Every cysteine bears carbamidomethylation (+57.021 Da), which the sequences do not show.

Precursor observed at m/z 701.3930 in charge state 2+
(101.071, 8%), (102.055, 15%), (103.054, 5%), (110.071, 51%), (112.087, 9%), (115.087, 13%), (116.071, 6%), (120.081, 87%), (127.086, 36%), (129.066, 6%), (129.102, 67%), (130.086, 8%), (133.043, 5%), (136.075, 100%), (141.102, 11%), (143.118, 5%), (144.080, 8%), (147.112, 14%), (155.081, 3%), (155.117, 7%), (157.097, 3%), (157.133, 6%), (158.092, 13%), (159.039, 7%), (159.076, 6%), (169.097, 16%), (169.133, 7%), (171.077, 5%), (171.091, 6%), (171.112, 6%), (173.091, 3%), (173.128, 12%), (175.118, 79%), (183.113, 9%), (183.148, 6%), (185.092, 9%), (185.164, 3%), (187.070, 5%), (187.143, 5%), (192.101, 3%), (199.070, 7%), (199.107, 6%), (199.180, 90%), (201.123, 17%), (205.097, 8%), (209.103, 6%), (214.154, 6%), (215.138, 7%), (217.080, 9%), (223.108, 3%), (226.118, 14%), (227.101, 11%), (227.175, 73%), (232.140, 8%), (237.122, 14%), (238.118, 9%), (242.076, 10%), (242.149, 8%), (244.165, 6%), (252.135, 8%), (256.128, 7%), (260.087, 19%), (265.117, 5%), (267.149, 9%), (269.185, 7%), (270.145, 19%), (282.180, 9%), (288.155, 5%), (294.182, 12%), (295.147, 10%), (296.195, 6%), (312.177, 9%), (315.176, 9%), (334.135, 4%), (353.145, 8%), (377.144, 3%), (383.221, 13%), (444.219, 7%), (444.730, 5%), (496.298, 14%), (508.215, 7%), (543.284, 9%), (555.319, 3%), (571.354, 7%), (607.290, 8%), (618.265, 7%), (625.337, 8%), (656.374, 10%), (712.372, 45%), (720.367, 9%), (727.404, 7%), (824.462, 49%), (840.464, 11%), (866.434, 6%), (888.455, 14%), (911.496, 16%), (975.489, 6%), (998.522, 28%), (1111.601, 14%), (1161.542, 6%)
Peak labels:
a2	199.180
y1	175.118
b2	227.175
y8-64	824.462
y10-64	998.522
int(LSS-18)	270.145
y9-64	911.496
imm(E)	102.055
y11-64	1111.601
y8	888.455
y1-17	158.092
y6-64	656.374
int(PAL)	282.180
imm(R-17)	112.087
y3-64	315.176
y5-64	543.284
int(SPA-18)	238.118
y6	720.367
y5	607.290
y2	232.140
int(SPA)	256.128
y7-64	727.404
y4-64	444.219
y4	508.215
y9	975.489
int(LSS)	288.155
y8(2+)	444.730
Proposed peptides: {"LLLSSPALVEM[+15.9949]GR": "99%"}
PTMs: oxidation on M11
Elemental formula: C61H108N16O19S
Theoretical neutral mass: 1400.7697 Da
Matched intensity: 37%
Cleavages seen: 8 of 12
Source protein: Alpha-2-macroglobulin isoform X1 (A2M, A0ABM5CPB1)
Organism: Vicugna pacos
Order not fixed by the main ion series: L3-S4, P6-A7, E10-M11

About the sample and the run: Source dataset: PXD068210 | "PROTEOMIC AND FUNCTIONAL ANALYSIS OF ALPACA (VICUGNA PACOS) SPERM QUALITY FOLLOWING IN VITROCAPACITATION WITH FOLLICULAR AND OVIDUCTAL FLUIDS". Derived from Vicugna pacos. Experimental condition: material: follicular fluid; time: preovulatory (7-9 mm follicles). Digest: trypsin. Fragment spectra were generated by HCD and measured on Q Exactive.